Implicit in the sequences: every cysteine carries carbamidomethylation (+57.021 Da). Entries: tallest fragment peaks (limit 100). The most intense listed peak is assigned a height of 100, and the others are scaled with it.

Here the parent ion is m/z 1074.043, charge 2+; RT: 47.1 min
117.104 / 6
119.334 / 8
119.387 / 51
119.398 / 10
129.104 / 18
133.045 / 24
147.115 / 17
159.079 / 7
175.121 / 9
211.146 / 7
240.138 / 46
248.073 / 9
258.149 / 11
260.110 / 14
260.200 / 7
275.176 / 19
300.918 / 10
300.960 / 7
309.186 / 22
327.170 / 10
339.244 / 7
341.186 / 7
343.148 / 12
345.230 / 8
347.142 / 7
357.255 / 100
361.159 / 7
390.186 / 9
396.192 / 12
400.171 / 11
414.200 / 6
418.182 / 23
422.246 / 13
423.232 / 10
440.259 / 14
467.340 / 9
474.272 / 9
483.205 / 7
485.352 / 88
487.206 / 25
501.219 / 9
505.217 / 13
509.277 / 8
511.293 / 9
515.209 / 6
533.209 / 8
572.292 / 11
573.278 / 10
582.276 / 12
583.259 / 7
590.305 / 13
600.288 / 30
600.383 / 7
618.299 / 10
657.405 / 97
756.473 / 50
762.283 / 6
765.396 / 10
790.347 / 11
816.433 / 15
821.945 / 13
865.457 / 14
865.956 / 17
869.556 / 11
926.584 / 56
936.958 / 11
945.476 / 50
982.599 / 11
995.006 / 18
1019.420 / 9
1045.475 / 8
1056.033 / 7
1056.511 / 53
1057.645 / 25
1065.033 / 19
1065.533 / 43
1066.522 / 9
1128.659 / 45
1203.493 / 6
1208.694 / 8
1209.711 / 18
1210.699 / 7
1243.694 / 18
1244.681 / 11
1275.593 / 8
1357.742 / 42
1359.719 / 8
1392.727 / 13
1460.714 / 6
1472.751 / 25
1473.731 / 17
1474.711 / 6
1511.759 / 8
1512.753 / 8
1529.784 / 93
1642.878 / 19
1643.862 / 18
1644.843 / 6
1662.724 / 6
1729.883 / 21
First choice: GTVCSLGDNDAMGLVGDKPLK (prob. 0.99)
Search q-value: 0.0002
Identified fragments:
- y1-H2O, 129.104
- immonium C(cam), 133.045
- y1, 147.115
- b2, 159.079
- int PL, 211.146
- b3-H2O, 240.138
- int CS, 248.073
- b3, 258.149
- int VC, 260.110
- y2, 260.200
- y3-H2O, 339.244
- int DKP, 341.186
- int TVC-H2O, 343.148
- int VCS, 347.142
- y3, 357.255
- int TVC, 361.159
- a4, 390.186
- b4-H2O, 400.171
- b4, 418.182
- y4-H2O, 467.340
- y4, 485.352
- b5-H2O, 487.206
- b5, 505.217
- a6, 590.305
- b6-H2O, 600.288
- y5, 600.383
- b6, 618.299
- y6, 657.405
- y7, 756.473
- y15++, 765.396
- b8, 790.347
- y16++, 821.945
- y17++, 865.457
- y17++ iso1, 865.956
- y8, 869.556
- y9, 926.584
- y18-NH3++, 936.958
- y18++, 945.476
- y19++, 995.006
- b10, 1019.420
- p-H2O++, 1065.033
- p-NH3++, 1065.533
- y11, 1128.659
- b12-H2O, 1203.493
- y12, 1243.694
- y13, 1357.742
- y14, 1472.751
- y15-H2O, 1511.759
- y15-NH3, 1512.753
- y15, 1529.784
- y16, 1642.878
- b17, 1662.724
- y17, 1729.883

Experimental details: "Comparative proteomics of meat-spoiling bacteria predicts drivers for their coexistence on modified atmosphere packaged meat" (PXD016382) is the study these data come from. Conditions of this sample: material: bacterial cells; medium: meat simulation medium; time: exponential growth phase. Digestion was done with trypsin. Recorded with HCD fragmentation (instrument: Q Exactive HF-X).